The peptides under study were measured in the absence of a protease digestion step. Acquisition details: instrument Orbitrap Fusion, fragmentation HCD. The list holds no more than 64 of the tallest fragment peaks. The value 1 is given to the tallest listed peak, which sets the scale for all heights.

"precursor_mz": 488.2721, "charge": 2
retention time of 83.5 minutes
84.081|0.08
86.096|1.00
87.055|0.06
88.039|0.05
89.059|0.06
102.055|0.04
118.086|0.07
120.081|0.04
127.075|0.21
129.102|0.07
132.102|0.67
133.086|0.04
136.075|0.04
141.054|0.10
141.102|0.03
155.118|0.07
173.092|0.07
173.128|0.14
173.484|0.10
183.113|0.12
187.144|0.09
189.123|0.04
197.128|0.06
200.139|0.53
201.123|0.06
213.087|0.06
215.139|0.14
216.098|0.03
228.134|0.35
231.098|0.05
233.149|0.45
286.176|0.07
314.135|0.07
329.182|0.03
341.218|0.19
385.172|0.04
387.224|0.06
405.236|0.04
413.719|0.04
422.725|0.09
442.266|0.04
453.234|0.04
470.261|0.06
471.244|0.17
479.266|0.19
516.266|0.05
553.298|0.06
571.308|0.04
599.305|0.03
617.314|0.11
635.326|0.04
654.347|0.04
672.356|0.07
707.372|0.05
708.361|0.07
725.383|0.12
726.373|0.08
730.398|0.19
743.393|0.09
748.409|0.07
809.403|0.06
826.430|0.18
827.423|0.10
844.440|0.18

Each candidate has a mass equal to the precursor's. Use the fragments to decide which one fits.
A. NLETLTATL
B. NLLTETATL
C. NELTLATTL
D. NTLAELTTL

Answer: B
Per candidate, the matched b and y ions number 9 for A, 12 for B, 6 for C and 6 for D.

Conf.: 99%
Marked peaks: 86.096 is immonium L/I, 87.055 is a1, 102.055 is immonium E, 132.102 is y1, 173.092 is int TA, 200.139 is a2, 213.087 is int TE-H2O, 215.139 is y2-H2O, 228.134 is b2, 231.098 is int TE, 233.149 is y2, 286.176 is y3-H2O, 341.218 is b3, 387.224 is y4-H2O, 405.236 is y4, 442.266 is b4, 479.266 is parent-H2O++, 516.266 is y5-H2O, 553.298 is b5-H2O, 571.308 is b5, 617.314 is y6-H2O, 635.326 is y6, 654.347 is b6-H2O, 672.356 is b6, 725.383 is b7-H2O, 726.373 is b7-NH3, 730.398 is y7-H2O, 743.393 is b7, 748.409 is y7, 826.430 is b8-H2O, 844.440 is b8